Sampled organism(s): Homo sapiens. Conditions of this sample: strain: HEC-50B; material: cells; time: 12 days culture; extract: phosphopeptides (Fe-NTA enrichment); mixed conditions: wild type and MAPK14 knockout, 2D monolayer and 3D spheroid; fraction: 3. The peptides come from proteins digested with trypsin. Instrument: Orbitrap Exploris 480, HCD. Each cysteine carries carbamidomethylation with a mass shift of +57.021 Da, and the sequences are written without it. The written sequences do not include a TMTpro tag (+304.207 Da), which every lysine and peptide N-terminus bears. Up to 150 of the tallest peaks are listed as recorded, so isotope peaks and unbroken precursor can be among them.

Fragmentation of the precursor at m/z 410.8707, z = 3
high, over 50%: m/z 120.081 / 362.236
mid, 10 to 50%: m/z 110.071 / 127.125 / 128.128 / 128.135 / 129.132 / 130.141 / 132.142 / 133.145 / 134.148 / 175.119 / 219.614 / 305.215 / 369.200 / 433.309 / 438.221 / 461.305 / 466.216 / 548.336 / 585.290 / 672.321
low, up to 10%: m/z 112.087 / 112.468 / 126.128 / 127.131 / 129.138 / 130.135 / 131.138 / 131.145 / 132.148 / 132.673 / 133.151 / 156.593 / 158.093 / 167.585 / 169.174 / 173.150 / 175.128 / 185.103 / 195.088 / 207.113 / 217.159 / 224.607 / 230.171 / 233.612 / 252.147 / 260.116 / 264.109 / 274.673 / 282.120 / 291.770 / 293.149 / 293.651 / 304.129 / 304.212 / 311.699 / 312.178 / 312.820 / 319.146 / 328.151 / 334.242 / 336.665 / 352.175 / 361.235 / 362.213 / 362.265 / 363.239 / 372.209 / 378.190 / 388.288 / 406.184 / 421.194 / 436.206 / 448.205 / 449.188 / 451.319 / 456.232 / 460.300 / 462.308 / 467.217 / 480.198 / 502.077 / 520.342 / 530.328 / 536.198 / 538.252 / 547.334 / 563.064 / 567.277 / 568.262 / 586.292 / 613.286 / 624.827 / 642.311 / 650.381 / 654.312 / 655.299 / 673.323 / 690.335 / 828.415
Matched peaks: 175.119 -> y(1), 312.178 -> y(2), 156.593 -> y(2)(2+), 369.200 -> y(3), 185.103 -> y(3)(2+), 536.198 -> y(4), 362.236 -> b(1), 461.305 -> b(2), 548.336 -> b(3), 158.093 -> y(1)-NH3, 352.175 -> y(3)-NH3, 438.221 -> y(4)-H3PO4, 219.614 -> y(4)-H3PO4(2+), 585.290 -> y(5)-H3PO4, 293.149 -> y(5)-H3PO4(2+), 672.321 -> y(6)-H3PO4, 336.665 -> y(6)-H3PO4(2+), 530.328 -> b(3)-H2O, 334.242 -> a(1), 433.309 -> a(2), 520.342 -> a(3), 195.088 -> GH internal, 110.071 -> Imm-H, 112.087 -> Imm-R-NH3, 120.081 -> Imm-F, 305.215 -> tag ion, 126.128 -> reporter ion, 127.125 -> reporter ion, 127.131 -> reporter ion, 128.128 -> reporter ion, 128.135 -> reporter ion, 129.132 -> reporter ion, 129.138 -> reporter ion, 130.135 -> reporter ion, 130.141 -> reporter ion, 131.138 -> reporter ion, 131.145 -> reporter ion, 132.142 -> reporter ion, 132.148 -> reporter ion, 133.145 -> reporter ion, 133.151 -> reporter ion, 134.148 -> reporter ion, 293.651 -> y(5)-H3PO4(2+) M+1, 363.239 -> b(1) M+1, 462.308 -> b(2) M+1, 586.292 -> y(5)-H3PO4 M+1, 673.323 -> y(6)-H3PO4 M+1
Best hit: GVSFS(ph)GHR
Confidence: secure
Theoretical neutral mass: 1229.5879 Da | Mass error: +1.9 ppm | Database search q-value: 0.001 | Organism: Homo sapiens | Neutral mass: 1229.590 Da